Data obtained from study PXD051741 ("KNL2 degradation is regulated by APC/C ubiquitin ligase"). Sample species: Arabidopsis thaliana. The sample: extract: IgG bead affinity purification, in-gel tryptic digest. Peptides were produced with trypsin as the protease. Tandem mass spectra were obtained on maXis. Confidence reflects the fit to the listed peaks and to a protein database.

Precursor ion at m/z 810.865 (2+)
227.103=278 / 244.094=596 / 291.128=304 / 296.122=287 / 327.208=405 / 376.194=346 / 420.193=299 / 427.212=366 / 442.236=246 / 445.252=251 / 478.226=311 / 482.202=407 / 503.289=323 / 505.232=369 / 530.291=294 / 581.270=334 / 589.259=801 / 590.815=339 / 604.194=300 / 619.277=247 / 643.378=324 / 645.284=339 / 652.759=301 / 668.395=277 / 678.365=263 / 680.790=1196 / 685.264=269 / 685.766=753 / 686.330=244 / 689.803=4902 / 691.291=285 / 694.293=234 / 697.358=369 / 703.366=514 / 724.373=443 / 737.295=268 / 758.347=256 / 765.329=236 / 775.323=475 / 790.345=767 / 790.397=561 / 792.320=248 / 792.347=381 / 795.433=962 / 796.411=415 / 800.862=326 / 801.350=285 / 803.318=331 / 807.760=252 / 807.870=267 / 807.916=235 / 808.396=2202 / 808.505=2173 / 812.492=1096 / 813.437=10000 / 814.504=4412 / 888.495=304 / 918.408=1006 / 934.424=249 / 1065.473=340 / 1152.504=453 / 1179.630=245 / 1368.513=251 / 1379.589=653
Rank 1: ELPESFQGNNESNR
Certainty: secure
Formula: C66H101N21O27
Calculated mass: 1619.7176 Da
Matched intensity: 19%
Backbone bonds with an ion: 8 of 13
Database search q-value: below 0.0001
Identified fragments:
227.103=278 ? / 244.094=596 ? / 291.128=304 ? / 296.122=287 ? / 327.208=405 ? / 376.194=346 y3 / 420.193=299 ? / 427.212=366 ? / 442.236=246 ? / 445.252=251 ? / 478.226=311 ? / 482.202=407 ? / 503.289=323 ? / 505.232=369 y4 / 530.291=294 ? / 581.270=334 ? / 589.259=801 int(PESFQ) / 590.815=339 ? / 604.194=300 ? / 619.277=247 y5 / 643.378=324 ? / 645.284=339 ? / 652.759=301 ? / 668.395=277 ? / 678.365=263 ? / 680.790=1196 ? / 685.264=269 ? / 685.766=753 ? / 686.330=244 ? / 689.803=4902 y12++ / 691.291=285 ? / 694.293=234 ? / 697.358=369 ? / 703.366=514 ? / 724.373=443 ? / 737.295=268 ? / 758.347=256 ? / 765.329=236 ? / 775.323=475 ? / 790.345=767 y7 / 790.397=561 ? / 792.320=248 ? / 792.347=381 ? / 795.433=962 ? / 796.411=415 ? / 800.862=326 ? / 801.350=285 ? / 803.318=331 ? / 807.760=252 ? / 807.870=267 ? / 807.916=235 ? / 808.396=2202 ? / 808.505=2173 ? / 812.492=1096 ? / 813.437=10000 ? / 814.504=4412 ? / 888.495=304 ? / 918.408=1006 y8 / 934.424=249 ? / 1065.473=340 y9 / 1152.504=453 y10 / 1179.630=245 ? / 1368.513=251 ? / 1379.589=653 ?